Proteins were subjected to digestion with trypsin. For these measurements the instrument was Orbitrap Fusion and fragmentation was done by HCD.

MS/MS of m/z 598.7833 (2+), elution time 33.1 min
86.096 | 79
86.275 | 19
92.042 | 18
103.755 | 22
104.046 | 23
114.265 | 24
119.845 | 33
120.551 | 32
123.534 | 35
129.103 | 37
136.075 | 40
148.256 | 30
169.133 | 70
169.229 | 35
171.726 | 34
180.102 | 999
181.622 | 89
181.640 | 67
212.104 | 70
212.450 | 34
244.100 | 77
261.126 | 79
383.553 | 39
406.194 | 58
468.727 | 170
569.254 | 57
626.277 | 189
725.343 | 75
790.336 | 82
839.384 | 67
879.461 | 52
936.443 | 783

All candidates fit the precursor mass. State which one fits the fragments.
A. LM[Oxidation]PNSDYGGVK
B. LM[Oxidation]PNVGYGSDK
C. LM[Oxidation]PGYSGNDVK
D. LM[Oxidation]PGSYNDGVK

B, peptide LM[Oxidation]PNVGYGSDK.

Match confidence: 0.99
Annotated peaks: 86.096 immonium L/I | 129.103 y1-H2O | 136.075 immonium Y | 212.104 int. PN | 261.126 b2 | 406.194 y4 | 468.727 y9^2 | 569.254 y5 | 626.277 y6 | 725.343 y7 | 839.384 y8 | 936.443 y9